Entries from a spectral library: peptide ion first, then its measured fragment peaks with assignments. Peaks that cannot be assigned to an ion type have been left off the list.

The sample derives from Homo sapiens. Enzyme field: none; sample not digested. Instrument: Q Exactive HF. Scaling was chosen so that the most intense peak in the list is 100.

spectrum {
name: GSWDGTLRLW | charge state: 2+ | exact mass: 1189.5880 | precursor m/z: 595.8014
> 86.097 ... 37 imm. L/I
> 117.066 ... 5 a2
> 145.061 ... 6 b2
> 159.092 ... 86 imm. W
> 187.087 ... 7 y1-H2O
> 205.098 ... 18 y1
> 274.119 ... 5 int SW
> 302.115 ... 14 int WD
> 313.130 ... 11 b3-H2O
> 318.183 ... 11 y2
> 389.148 ... 4 int SWD
> 428.157 ... 5 b4-H2O
> 474.284 ... 10 y3
> 587.369 ... 10 y4
> 688.417 ... 12 y5
> 745.438 ... 87 y6
> 842.452 ... 16 y7-H2O
> 860.465 ... 100 y7
> 873.419 ... 7 b8
}
Est. probability: 0.99

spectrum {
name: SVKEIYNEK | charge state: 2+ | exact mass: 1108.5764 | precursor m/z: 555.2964
> 84.045 ... 4 imm. E-H2O
> 84.082 ... 83 imm. K-NH3
> 86.097 ... 5 imm. L/I
> 87.056 ... 3 imm. N
> 102.056 ... 3 imm. E
> 129.103 ... 100 y1-H2O
> 130.087 ... 4 y1-NH3
> 136.076 ... 21 imm. Y
> 147.113 ... 7 y1
> 159.113 ... 45 a2
> 187.108 ... 9 b2
> 258.145 ... 6 y2-H2O
> 390.199 ... 7 y3
> 444.243 ... 5 b4
> 553.262 ... 12 y4
> 666.347 ... 15 y5
> 777.379 ... 7 y6-H2O
> 795.389 ... 34 y6
> 923.484 ... 23 y7
}
Est. probability: 0.99

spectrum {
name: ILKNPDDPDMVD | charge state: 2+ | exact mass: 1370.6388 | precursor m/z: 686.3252
> 104.053 ... 48 imm. M
> 134.045 ... 14 y1
> 199.181 ... 72 a2
> 227.176 ... 33 b2
> 233.114 ... 57 y2
> 328.115 ... 23 int PDD
> 344.129 ... 29 int PDM
> 442.159 ... 15 int NPDD
> 443.197 ... 18 int PDMV
> 459.155 ... 14 int DPDM
> 469.315 ... 29 b4
> 504.755 ... 12 b9++
> 540.195 ... 14 int PDDPD
> 576.232 ... 18 y5
> 671.235 ... 16 int PDDPDM
> 796.422 ... 42 b7
> 1008.500 ... 100 b9
> 1122.513 ... 17 b10-NH3
> 1139.538 ... 99 b10
> 1145.477 ... 23 y10
}
Est. probability: 0.99

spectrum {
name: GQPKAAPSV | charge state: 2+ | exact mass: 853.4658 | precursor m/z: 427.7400
> 70.066 ... 84 imm. P
> 72.082 ... 65 imm. V
> 84.045 ... 15 imm. Q-NH3
> 84.081 ... 52 imm. K-NH3
> 118.087 ... 45 y1
> 141.102 ... 5 int AP-CO
> 157.097 ... 5 int PS-CO
> 169.061 ... 98 b2-NH3
> 169.098 ... 3 int AP
> 185.092 ... 6 int PS
> 186.088 ... 100 b2
> 205.119 ... 6 y2
> 226.155 ... 17 int PK
> 271.177 ... 6 int KAA
> 297.192 ... 8 int PKA
> 302.171 ... 36 y3
> 335.201 ... 5 y7++
> 368.229 ... 58 int PKAA
> 373.208 ... 10 y4
> 394.208 ... 9 b4-NH3
> 536.285 ... 5 b6-NH3
> 552.315 ... 8 int PKAAPS
> 553.310 ... 19 b6
> 669.397 ... 43 y7
}
Est. probability: 0.99